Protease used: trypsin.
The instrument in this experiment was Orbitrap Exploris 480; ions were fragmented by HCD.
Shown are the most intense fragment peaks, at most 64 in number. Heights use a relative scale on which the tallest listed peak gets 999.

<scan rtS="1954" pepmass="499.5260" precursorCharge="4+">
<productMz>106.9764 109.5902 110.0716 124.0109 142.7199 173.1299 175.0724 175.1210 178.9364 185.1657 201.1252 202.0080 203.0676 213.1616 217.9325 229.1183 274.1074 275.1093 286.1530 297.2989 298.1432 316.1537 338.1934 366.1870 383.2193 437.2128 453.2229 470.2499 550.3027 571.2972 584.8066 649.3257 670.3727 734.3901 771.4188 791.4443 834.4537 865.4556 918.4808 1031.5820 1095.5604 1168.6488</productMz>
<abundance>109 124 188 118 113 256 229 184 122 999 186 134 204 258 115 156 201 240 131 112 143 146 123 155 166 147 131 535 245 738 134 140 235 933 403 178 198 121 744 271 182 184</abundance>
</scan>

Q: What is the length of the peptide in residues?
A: Residue count: 18.

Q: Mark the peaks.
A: 175.1210 [y_1+ +R], 383.2193 [y_3+ +AH], 470.2499 [y_4+ +S], 571.2972 [y_5+ +T], 286.1530 [y_5++], 670.3727 [y_6+ +V], 771.4188 [y_7+ +T], 918.4808 [y_8+ +F], 1031.5820 [y_9+ +I], 1168.6488 [y_10+ +H], 584.8066 [y_10++], 649.3257 [y_11++ +E], 734.3901 [y_13++ +GI], 834.4537 [y_15++ +SL], 213.1616 [b_2+ +VL], 366.1870 [y_3-NH3+], 453.2229 [y_4-NH3+], 185.1657 [a_2+], 173.1299 [internal SL-CO], 175.0724 [internal DS-CO], 201.1252 [internal SL], 203.0676 [internal DS], 229.1183 [internal LD], 298.1432 [internal LDS-H2O], 316.1537 [internal LDS], 110.0716 [imm H]

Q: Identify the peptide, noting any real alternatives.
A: VLDSLGIEHIFTVTSAHR
Estimated confidence: very strong

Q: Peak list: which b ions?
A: b2.

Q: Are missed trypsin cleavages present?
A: None present.

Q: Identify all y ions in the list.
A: y1, y3, y4, y5, y6, y7, y8, y9, y10, y11, y13 and y15.